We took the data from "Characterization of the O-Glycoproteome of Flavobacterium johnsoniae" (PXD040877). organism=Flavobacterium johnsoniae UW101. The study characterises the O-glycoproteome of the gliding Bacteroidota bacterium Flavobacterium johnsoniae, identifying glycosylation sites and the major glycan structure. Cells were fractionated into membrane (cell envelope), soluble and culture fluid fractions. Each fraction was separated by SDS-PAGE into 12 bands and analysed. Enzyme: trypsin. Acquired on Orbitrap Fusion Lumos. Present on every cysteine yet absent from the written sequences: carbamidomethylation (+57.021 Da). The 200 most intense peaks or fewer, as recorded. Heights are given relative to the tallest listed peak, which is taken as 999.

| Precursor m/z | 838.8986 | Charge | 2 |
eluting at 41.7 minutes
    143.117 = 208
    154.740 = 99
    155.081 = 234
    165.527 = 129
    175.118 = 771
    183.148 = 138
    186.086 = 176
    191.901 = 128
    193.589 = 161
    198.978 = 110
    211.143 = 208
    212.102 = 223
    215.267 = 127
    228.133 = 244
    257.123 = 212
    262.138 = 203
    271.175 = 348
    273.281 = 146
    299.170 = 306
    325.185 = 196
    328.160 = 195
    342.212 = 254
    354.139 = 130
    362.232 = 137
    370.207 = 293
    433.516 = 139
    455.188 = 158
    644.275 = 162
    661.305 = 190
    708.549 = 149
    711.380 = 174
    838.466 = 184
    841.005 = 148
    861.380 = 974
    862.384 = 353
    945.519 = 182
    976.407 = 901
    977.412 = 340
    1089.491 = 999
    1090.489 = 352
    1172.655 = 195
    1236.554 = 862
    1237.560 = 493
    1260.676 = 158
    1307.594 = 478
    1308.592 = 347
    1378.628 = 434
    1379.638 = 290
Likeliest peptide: AGGIAAFIDAEH[Oxidation]AFDR, fair
Peak annotations: 175.12 y1, 186.09 b3, 228.13 GGI internal, 271.18 a4, 299.17 b4, 342.21 a5, 354.14 AEH[Oxidation] internal, 370.21 b5, 644.28 y5-17, 661.31 y5, 861.38 y7, 862.38 y7 M+1, 976.41 y8, 977.41 y8 M+1, 1089.49 y9, 1090.49 y9 M+1, 1236.55 y10, 1237.56 y10 M+1, 1307.59 y11, 1308.59 y11 M+1, 1378.63 y12, 1379.64 y12 M+1